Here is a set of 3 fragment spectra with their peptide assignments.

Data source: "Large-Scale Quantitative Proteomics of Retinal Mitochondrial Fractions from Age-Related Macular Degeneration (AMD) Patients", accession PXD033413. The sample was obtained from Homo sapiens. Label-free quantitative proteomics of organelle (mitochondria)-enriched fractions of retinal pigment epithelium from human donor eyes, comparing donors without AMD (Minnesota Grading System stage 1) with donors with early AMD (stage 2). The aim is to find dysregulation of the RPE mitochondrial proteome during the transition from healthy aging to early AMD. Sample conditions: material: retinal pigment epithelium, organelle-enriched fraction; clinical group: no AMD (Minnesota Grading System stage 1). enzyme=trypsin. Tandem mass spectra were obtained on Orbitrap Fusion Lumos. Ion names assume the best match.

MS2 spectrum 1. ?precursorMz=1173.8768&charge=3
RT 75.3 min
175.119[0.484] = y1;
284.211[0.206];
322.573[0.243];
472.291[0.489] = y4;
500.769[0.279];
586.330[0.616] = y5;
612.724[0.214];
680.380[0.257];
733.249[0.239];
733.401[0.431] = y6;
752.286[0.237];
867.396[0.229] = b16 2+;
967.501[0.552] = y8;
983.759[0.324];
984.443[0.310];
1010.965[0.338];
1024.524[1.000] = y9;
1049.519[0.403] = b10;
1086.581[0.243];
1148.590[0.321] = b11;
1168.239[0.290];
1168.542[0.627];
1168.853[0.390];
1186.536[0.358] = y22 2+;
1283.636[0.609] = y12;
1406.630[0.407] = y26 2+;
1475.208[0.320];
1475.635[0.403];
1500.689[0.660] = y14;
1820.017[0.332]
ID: GLTEGLHGFHVHEFGDNTAGC[+57.0215]TSAGPHFNPLSR
Confidence: fairly confident
Close rivals: none
Modified residues: carbamidomethylation on C21; Measured neutral mass: 3518.609 Da; Stretches of unproven order: G1-H7, G8-H10, H12-D16, N17-A19, G20-C21, T22-A24, P26-H27, P30-S32

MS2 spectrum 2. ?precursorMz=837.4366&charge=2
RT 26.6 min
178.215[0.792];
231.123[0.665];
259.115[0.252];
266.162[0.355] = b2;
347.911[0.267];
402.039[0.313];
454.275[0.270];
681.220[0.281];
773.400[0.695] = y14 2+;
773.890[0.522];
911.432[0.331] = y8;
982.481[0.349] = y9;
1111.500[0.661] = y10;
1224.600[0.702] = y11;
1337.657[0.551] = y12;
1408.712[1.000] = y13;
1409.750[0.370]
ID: KHALLEADVAAHQDR
Confidence: confident
Close rivals: none
Modified residues: none; Measured neutral mass: 1672.859 Da; Stretches of unproven order: D8-R15

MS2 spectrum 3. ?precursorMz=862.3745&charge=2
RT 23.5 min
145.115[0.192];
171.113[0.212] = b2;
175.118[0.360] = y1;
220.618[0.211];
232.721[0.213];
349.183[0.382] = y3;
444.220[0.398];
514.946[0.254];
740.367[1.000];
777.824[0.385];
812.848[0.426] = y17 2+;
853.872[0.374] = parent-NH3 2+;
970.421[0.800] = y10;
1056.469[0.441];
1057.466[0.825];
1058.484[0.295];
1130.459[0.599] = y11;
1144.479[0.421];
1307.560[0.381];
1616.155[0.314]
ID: VAAASGHC[+57.0215]GAFSGSDSSR
Confidence: fairly confident
Close rivals: none
Modified residues: carbamidomethylation on C8; Measured neutral mass: 1722.734 Da; Stretches of unproven order: A3-H7, G9-D15